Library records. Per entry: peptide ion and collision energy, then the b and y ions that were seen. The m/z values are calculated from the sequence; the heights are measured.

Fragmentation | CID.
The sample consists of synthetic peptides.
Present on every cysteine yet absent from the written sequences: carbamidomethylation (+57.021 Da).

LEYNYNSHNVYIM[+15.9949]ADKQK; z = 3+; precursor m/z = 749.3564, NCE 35
243.134   6 b2
275.171   2 y2
295.169   1 y5(2+)
368.687   1 y6(2+)
403.266   6 y3
406.197   2 b3
425.229   1 y7(2+)
506.760   5 y8(2+)
511.222   1 b8(2+)
518.293   1 y4
520.240   2 b4
568.244   2 b9(2+)
589.330   4 y5
613.316   1 y10(2+)
617.778   3 b10(2+)
683.304   4 b5
699.310   2 b11(2+)
725.361   10 y12(2+)
736.366   6 y6
755.852   1 b12(2+)
782.383   25 y13(2+)
797.346   1 b6
849.450   6 y7
863.914   27 y14(2+)
864.888   5 b14(2+)
884.378   1 b7
922.401   12 b15(2+)
986.449   1 b16(2+)
1002.468   100 y16(2+)
1012.513   6 y8
1021.437   1 b8
1066.989   10 y17(2+)
1111.582   1 y9
1135.480   1 b9
1225.625   2 y10
1234.549   4 b10
1397.612   2 b11
1449.715   1 y12
1510.696   1 b12
1657.732   1 b13
1728.769   1 b14

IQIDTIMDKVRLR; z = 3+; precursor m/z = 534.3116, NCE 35
175.119   1 y1
242.150   7 b2
272.190   1 y4(2+)
288.203   1 y2
336.237   2 y5(2+)
355.234   1 b3
444.304   2 y3
459.271   1 y7(2+)
470.261   1 b4
515.813   2 y8(2+)
543.373   1 y4
566.337   4 y9(2+)
571.309   1 b5
623.850   17 y10(2+)
657.366   1 b11(2+)
671.468   5 y5
680.392   100 y11(2+)
684.393   1 b6
744.422   12 y12(2+)
786.494   1 y6
815.433   1 b7
917.535   1 y7
930.460   1 b8
1030.619   1 y8
1313.725   1 b11

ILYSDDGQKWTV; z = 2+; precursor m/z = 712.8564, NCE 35
219.134   10 y2
227.175   8 b2
390.239   8 b3
405.213   7 y3
417.211   1 y7(2+)
477.271   3 b4
510.753   2 b9(2+)
518.241   1 y9(2+)
533.308   17 y4
592.298   6 b5
599.772   34 y10(2+)
603.793   20 b10(2+)
654.317   100 b11(2+)
656.314   5 y11(2+)
661.367   2 y5
707.325   1 b6
718.388   2 y6
764.346   2 b7
833.415   9 y7
892.405   17 b8
948.442   8 y8
1020.500   25 b9
1035.474   18 y9
1198.537   24 y10
1206.579   39 b10
1307.627   3 b11
1311.622   1 y11

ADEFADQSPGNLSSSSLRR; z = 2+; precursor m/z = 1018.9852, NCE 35
316.114   1 b3
331.220   1 y2
444.304   1 y3
463.182   1 b4
510.283   1 y9(2+)
531.336   1 y4
534.219   1 b5
538.794   1 y10(2+)
587.320   8 y11(2+)
618.368   2 y5
630.836   5 y12(2+)
649.246   1 b6
694.866   100 y13(2+)
705.400   1 y6
752.379   3 y14(2+)
777.305   1 b7
787.898   1 y15(2+)
792.432   1 y7
861.432   20 y16(2+)
864.337   2 b8
905.516   2 y8
925.953   97 y17(2+)
931.929   1 b18(2+)
961.390   1 b9
983.467   1 y18(2+)
1019.559   1 y9
1076.581   1 y10
1132.454   1 b11
1173.633   4 y11
1245.538   1 b12
1260.666   1 y12
1332.570   1 b13
1388.724   1 y13
1419.602   1 b14
1503.751   1 y14
1506.634   1 b15
1574.788   1 y15
1593.666   1 b16
1706.750   1 b17
1850.899   1 y17
1862.852   4 b18